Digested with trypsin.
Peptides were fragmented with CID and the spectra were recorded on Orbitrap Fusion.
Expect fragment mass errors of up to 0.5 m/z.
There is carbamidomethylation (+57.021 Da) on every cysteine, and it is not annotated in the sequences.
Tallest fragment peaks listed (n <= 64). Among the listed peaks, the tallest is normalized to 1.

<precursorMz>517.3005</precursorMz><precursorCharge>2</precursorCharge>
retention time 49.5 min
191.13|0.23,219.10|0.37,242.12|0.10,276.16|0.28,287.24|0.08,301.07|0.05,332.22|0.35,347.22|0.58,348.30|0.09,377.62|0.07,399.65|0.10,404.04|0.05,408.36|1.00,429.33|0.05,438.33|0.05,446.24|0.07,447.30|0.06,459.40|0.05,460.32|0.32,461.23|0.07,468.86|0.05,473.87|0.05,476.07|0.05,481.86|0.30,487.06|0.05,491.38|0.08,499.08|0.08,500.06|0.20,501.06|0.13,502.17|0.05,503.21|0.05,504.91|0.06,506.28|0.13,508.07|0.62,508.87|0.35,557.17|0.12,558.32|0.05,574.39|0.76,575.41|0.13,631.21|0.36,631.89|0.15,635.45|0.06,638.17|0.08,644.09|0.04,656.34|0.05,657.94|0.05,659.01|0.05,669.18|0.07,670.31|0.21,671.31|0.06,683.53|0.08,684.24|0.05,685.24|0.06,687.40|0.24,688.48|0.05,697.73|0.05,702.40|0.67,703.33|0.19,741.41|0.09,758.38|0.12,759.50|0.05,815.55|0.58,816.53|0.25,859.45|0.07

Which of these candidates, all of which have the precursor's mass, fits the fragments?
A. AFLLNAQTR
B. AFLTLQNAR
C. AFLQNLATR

C fits best. Matches among the b and y ions: 10 for A, 8 for B and 14 for C.

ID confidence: near certain
Assigned peaks:
408.36 → y7^2
574.39 → y5
702.40 → y6
508.07 → prec-18^2
815.55 → y7
347.22 → y3
219.10 → b2
332.22 → b3
460.32 → y4
481.86 → y8^2
276.16 → y2
816.53 → y7 isotope
687.40 → b6
191.13 → a2
670.31 → b6-17
703.33 → y6 isotope
575.41 → y5 isotope
758.38 → b7
741.41 → b7-17
859.45 → b8
461.23 → y4 isotope
671.31 → b6-17 isotope
688.48 → b6 isotope
759.50 → b7 isotope